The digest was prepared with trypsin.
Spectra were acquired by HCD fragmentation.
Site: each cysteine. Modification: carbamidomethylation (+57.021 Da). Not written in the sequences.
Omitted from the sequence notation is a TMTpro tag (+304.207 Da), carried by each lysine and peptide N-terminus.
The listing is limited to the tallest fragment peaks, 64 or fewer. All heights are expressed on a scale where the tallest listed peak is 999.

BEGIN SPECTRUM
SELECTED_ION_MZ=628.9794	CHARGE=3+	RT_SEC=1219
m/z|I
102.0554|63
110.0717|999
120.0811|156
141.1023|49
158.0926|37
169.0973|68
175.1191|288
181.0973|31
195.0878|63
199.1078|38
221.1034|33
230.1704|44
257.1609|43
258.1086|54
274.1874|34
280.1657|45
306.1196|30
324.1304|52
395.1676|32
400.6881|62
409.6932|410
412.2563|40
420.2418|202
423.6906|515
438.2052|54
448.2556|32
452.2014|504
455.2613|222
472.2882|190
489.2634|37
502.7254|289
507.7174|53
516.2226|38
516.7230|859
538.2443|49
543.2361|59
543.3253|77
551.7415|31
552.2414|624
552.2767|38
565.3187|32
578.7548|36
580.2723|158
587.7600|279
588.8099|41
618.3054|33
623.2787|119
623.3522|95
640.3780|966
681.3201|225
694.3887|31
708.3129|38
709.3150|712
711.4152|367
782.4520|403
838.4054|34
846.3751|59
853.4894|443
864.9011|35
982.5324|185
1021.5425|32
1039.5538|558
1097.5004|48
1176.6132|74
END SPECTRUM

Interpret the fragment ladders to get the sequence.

Precursor record: m/z 628.9794 | charge 3+ | neutral mass 1883.916 Da.

y series, C-terminal residue first, counted from water plus a proton (19.018):
y1 175.1191: +156.1013 = R
y2 274.1874: +99.0683 = V
y4 472.2882: +198.1008 = possibly P + T
y5 543.3253: +71.0371 = A
y6 640.3780: +97.0527 = P
y7 711.4152: +71.0372 = A
y8 782.4520: +71.0368 = A
y9 853.4894: +71.0374 = A
y10 982.5324: +129.0430 = E
y11 1039.5538: +57.0214 = G
y12 1176.6132: +137.0594 = H
Delta mass, final y ion to intact peptide (MH+): 708.31 = an unread stretch

b ladder, read from the N-terminal end, beginning with a proton (1.007):
b1 420.2418: +419.2345 = D with the terminal +304.21
b2 580.2723: +160.0305 = C(+57.02)
b3 709.3150: +129.0427 = E
b4 846.3751: +137.0601 = H

Partial sequence: DCEHGEAAAPA<gap 198.1008>VR.

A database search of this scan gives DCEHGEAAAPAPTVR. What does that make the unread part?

198.1008: PT, 198.100 by calculation
Total: 1883.912 Da calculated, 1883.916 Da from the precursor.

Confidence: 99%
What each peak is:
175.1191  y1+
274.1874  y2+
472.2882  y4+
543.3253  y5+
640.3780  y6+
711.4152  y7+
782.4520  y8+
853.4894  y9+
982.5324  y10+
1039.5538  y11+
1176.6132  y12+
588.8099  y12++
420.2418  b1+
580.2723  b2+
709.3150  b3+
846.3751  b4+
423.6906  b4++
452.2014  b5++
516.7230  b6++
552.2414  b7++
587.7600  b8++
623.2787  b9++
158.0926  y1-NH3+
257.1609  y2-NH3+
455.2613  y4-NH3+
623.3522  y6-NH3+
694.3887  y7-NH3+
1021.5425  y11-H2O+
507.7174  b6-H2O++
543.2361  b7-H2O++
578.7548  b8-H2O++
552.2767  a2+
681.3201  a3+
141.1023  int(AP-CO)
169.0973  int(AP)
181.0973  int(PT-H2O)
195.0878  int(HG)
199.1078  int(PT)
258.1086  int(GEA)
306.1196  int(EHG-H2O)
324.1304  int(EHG)
395.1676  int(HGEA)
102.0554  imm(E)
110.0717  imm(H)